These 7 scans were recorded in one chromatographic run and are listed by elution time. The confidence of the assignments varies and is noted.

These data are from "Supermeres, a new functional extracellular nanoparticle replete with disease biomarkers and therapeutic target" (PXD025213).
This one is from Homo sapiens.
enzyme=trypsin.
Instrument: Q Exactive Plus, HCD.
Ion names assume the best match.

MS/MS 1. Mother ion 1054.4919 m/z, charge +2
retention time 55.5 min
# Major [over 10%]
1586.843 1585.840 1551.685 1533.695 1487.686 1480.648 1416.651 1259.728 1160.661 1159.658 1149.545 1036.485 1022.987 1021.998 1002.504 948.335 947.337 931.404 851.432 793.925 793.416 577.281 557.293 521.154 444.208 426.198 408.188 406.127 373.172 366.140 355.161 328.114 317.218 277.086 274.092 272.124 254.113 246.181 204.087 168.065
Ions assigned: 577.28 y5+, 1002.50 y9+, 1149.55 y10+ +M(ox), 1480.65 y13+ +SED, 1551.69 y14+ +A, 272.12 b2+ +(ac)-TQ, 373.17 b3+ +T, 444.21 b4+ +A, 557.29 b5+ +I, 1416.65 y13-CH4SO+, 1487.69 y14-CH4SO+, 254.11 b2-H2O+, 355.16 b3-H2O+, 426.20 b4-H2O+
Peptide: (ac)-TQTAIASEDM(ox)PNTLTEAEK
Certainty: tentative, 40%

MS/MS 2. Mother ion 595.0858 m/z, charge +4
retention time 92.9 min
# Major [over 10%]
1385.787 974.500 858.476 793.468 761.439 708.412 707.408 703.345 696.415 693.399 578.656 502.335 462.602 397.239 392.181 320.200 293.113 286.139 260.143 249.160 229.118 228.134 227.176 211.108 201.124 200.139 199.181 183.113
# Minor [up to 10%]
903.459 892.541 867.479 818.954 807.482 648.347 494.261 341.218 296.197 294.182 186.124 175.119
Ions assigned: 175.12 y1+ +R, 502.34 y4+ +LIT, 320.20 y5++ +H, 696.42 y6+ +G, 793.47 y7+ +P, 397.24 y7++, 892.54 y8+ +V, 1385.79 y13+, 693.40 y13++, 462.60 y13+++, 228.13 b2+ +IN, 341.22 b3+ +I, 186.12 y3-H2O++, 211.11 b2-NH3+, 974.50 b8-NH3+, 200.14 a2+, 199.18 LI-CO internal, 201.12 EV-CO internal, 227.18 LI internal, 229.12 EV internal, 260.14 MK internal, 293.11 YE internal, 296.20 VVP internal, 392.18 YEV internal, 494.26 PPAEV internal
Peptide: INIYEVMKPPAEVVPGHLITR picked at isotope +1
Certainty: good, 90%
Organism: Homo sapiens

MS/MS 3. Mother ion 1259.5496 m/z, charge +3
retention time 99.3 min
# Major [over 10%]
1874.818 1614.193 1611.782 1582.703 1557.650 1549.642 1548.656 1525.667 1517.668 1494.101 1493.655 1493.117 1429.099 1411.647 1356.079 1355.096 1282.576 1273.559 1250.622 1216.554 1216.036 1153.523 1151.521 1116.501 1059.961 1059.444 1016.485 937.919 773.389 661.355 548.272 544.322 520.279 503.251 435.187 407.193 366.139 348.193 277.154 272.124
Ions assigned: 544.32 y4+, 773.39 y6+ +ND, 1016.49 y8+ +NE, 1153.52 y9+ +H, 1282.58 y10+ +E, 1582.70 y13+ +TAQ, 1874.82 y15+ +YE, 937.92 y15++, 1059.44 y17++ +QD, 1151.52 y19++ +AI, 1216.04 y20++ +E, 1273.56 y21++ +D, 1355.10 y22++ +Y, 1493.12 y24++ +EM(ox), 1557.65 y25++ +E, 1614.19 y26++ +I, 272.12 b3+ +AEA, 435.19 b4+ +Y, 548.27 b5+ +L, 661.36 b6+ +I, 1548.66 y25-H2O++, 1549.64 b26-H2O++, 407.19 a4+, 520.28 a5+, 277.15 YL internal, 348.19 AYL internal
Peptide: AEAYLIEEM(ox)YDEAIQDYETAQEHNENDQQIR picked at isotope +2
Certainty: firm, 99%
Organism: Homo sapiens

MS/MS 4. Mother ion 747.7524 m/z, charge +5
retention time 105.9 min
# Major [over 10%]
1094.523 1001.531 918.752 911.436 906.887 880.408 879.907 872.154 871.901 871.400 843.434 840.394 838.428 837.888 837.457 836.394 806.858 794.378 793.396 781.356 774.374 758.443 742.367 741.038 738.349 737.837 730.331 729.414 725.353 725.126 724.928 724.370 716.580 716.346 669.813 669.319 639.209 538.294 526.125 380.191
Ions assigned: 730.33 y6+, 843.43 y7+ +I, 1094.52 y9+ +NH, 669.32 y12++ +GEG, 737.84 y13++ +H, 781.36 y14++ +S, 837.89 y15++ +L, 911.44 y16++ +F, 725.13 y33^5, 380.19 b3+ +IHE, 806.86 b15++, 725.35 b20+++
Peptide: IHEVSTVSHADADCFVCVFLSHGEGNHIYAYDAK
Certainty: good, 90%
Organism: Homo sapiens

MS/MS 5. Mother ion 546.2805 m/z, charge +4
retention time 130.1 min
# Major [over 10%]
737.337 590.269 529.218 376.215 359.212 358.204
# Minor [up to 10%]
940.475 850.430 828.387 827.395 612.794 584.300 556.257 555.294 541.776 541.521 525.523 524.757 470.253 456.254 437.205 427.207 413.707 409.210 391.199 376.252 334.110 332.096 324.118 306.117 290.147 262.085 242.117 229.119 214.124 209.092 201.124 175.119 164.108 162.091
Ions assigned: 175.12 y1+ +R, 290.15 y2+ +D, 427.21 y3+ +H, 590.27 y4+ +Y, 737.34 y5+ +F, 850.43 y6+ +L, 556.26 y8++ +NM(ox), 612.79 y9++ +I, 209.09 b2-NH3+, 324.12 b3-NH3+, 437.21 b4-NH3+, 827.40 b7-NH3+, 413.71 b7-H2O++, 940.48 b8-NH3+, 470.25 b8-H2O++, 584.30 b10-NH3++, 541.52 parent-H2O++++, 541.78 parent-NH3++++, 391.20 FKD internal
Peptide: QPDLFKDIINM(ox)LFYHDR picked at isotope +1
Certainty: good, 90%
Lower-ranked matches: Q(deam)PDLFKDIINM(ox)LFYHDR [speculative, 5%]
The extra dalton could be deamidation or an isotope peak.
Organism: Homo sapiens

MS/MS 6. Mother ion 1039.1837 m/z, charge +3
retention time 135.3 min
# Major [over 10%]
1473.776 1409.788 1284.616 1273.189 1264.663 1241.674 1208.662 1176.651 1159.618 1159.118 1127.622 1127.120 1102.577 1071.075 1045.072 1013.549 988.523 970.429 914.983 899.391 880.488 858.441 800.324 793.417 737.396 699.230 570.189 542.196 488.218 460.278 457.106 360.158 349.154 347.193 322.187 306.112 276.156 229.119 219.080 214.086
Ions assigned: none made
Peptide: unassigned

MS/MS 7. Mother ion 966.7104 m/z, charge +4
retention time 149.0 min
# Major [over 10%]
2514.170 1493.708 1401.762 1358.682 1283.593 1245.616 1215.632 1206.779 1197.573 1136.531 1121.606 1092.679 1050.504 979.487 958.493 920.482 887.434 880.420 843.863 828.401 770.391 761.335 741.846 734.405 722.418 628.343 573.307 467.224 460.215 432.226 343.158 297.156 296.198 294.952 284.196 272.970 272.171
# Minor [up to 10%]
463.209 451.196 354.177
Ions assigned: 451.20 y4+, 761.34 y6+ +YF, 1136.53 y9+ +FLD, 1283.59 y10+ +F, 1493.71 y12+ +PL, 467.22 b4+, 880.42 b8+, 979.49 b9+ +V, 1050.50 b10+ +A, 1197.57 b11+ +M(ox), 843.86 b15++, 284.20 LVA internal
Peptide: HDTIGQDLVAM(ox)C(cam)VN(deam)DILAQGAEPLFFLDYFSC(cam)GK picked at isotope +2
Certainty: fair, 65%
Lower-ranked matches: HDTIGQDLVAM(ox)C(cam)VNDILAQGAEPLFFLDYFSC(cam)GK picked at isotope +3 [speculative, 20%]
The extra dalton could be deamidation or an isotope peak.
Organism: Homo sapiens